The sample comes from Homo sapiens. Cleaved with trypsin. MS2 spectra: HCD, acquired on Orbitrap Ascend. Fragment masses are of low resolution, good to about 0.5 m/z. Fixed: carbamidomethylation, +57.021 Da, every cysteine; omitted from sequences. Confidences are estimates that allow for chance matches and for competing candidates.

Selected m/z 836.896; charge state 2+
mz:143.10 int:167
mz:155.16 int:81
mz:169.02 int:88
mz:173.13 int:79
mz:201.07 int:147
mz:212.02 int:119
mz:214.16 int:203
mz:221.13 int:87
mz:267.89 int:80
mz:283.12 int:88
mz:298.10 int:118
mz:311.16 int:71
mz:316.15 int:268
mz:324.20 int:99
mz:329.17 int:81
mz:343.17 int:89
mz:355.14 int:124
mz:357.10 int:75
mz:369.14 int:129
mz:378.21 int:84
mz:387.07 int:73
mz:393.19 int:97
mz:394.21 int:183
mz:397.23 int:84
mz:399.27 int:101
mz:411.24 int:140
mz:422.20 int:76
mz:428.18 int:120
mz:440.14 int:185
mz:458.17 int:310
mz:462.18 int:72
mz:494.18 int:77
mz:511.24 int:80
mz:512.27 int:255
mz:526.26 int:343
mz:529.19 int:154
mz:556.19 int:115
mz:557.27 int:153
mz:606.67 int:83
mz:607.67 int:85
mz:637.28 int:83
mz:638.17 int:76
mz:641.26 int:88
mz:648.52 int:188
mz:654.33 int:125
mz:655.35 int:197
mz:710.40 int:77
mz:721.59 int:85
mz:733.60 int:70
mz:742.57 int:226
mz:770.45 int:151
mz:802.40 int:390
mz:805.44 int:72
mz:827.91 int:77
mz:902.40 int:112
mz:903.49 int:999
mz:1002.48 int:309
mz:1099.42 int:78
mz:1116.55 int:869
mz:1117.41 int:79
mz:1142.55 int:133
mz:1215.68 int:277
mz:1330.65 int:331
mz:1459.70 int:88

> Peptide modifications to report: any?
Yes, the peptide bears a heavy SILAC label on K15.

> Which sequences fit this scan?
- AAAEDVNVTFEDQQK[Label:13C(6)15N(2)] (confidence 0.99)

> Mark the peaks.
y1 +K[Label:13C(6)15N(2)]	155.16
y2 +Q	283.12
y3 +Q	411.24
y4 +D	526.26
y5 +E	655.35
y6 +F	802.40
y7 +T	903.49
y8 +V	1002.48
y9 +N	1116.55
y10 +V	1215.68
y11 +D	1330.65
y12 +E	1459.70
b2 +AA	143.10
b3 +A	214.16
b4 +E	343.17
b5 +D	458.17
b6 +V	557.27
b8 +NV	770.45
y3-H2O	393.19
y3-NH3	394.21
y5-H2O	637.28
y9-NH3	1099.42
b5-H2O	440.14
b7-NH3	654.33
a6	529.19
parent-H2O++	827.91
y9 isotope	1117.41

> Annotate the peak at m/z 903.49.
The peak at m/z 903.49 is y7: the last 7 residues (TFEDQQK), charge 1+.

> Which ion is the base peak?
The peak at m/z 903.49 comes from y7, that is, the last 7 residues (TFEDQQK), charge 1+.